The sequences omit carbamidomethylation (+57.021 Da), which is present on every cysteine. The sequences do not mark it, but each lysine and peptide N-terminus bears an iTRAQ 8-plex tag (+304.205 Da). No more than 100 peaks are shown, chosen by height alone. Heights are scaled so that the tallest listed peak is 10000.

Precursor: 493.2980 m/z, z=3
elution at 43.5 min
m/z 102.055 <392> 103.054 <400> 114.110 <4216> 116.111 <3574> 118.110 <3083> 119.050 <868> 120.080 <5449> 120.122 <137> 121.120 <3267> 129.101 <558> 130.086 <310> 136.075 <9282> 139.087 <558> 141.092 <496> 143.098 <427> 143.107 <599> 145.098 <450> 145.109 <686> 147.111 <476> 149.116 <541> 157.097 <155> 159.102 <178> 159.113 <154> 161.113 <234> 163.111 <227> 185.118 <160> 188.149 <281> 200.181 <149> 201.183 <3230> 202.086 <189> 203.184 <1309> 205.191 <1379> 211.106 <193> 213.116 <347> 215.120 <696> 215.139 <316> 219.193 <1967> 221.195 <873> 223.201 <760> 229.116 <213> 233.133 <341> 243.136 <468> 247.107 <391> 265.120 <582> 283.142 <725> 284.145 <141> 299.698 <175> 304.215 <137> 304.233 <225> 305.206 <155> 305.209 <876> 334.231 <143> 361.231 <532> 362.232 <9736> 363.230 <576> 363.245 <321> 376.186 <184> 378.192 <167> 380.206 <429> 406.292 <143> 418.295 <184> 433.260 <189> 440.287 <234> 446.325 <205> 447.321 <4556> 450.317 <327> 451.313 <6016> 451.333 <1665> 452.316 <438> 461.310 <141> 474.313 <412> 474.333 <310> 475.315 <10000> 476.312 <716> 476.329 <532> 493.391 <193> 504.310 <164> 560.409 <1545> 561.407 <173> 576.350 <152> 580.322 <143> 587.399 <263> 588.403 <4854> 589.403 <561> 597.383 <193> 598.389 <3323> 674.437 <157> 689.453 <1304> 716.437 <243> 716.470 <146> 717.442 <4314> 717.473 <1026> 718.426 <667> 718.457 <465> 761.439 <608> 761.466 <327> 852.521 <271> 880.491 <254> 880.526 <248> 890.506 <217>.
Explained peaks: y1 +K at 451.31, y2 +F at 598.39, y2^2 at 299.70, y3 +Y at 761.44, y4 +E at 890.51, b1 +G at 362.23, b2 +L at 475.32, b3 +L at 588.40, b4 +E at 717.44, b5 +Y at 880.49, a1 at 334.23, a2 at 447.32, a3 at 560.41, immonium E at 102.06, immonium Y at 136.08, cleaved tag at 305.21, tag reporter at 114.11, tag reporter at 116.11, tag reporter at 118.11, tag reporter at 120.12, tag reporter at 121.12, y1+i at 452.32, a3+i at 561.41, b3+i at 589.40
Possible identities:
1) GLLEYFK (confidence 0.95)
Modified residues: only the fixed ones
Theoretical neutral mass: 1476.8802 Da
Share of listed intensity explained: 64%
Cleavages seen: 6 of 6
From protein: GB1/RHD3-type G domain-containing protein (ATL3, A0ABI8AGF4)
Neutral mass: 1476.872 Da

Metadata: The sample was taken from Felis catus. The sample: time: 7 days post-infection. Peptides were produced with trypsin as the protease. The instrument was TripleTOF 5600.